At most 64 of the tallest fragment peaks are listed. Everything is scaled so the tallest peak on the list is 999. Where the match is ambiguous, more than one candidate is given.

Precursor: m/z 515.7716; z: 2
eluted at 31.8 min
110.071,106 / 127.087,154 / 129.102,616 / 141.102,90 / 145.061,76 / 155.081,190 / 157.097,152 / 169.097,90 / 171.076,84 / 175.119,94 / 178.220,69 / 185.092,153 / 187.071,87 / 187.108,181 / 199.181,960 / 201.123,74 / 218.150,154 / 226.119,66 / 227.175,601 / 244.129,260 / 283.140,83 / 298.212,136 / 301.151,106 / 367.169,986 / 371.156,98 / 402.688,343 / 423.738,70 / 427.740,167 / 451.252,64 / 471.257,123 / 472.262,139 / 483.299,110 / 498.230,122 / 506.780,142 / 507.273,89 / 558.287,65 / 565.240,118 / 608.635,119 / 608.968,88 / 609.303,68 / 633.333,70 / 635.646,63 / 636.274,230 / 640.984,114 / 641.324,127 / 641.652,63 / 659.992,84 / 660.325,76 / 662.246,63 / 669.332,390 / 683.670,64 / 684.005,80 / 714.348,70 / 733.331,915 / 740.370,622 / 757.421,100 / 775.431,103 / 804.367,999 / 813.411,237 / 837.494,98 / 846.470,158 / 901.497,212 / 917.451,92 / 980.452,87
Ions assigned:
141.102	internal-AP-CO
169.097	internal-AP
175.119	y1
199.181	a2
227.175	b2
283.140	internal-PAN
298.212	b3
367.169	y6++
402.688	y7++
565.240	y4
636.274	y5
669.332	y6-CH4SO
733.331	y6
740.370	y7-CH4SO
804.367	y7
917.451	y8
Candidates, best first:
* IIAPANM(+15.99)ER - 0.99
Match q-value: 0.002; From protein: Abl interactor 1 (ABI1, Q8IZP0); Location: 124-132; Species: Homo sapiens

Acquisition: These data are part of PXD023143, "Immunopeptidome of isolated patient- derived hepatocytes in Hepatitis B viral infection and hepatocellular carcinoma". Sample organism: Homo sapiens. Conditions of this sample: extract: HLA-I bound peptides (immunoprecipitation). Digestion: none; peptides measured without protease treatment. The fragmentation method was HCD, and the measurements were made on Orbitrap Fusion Lumos.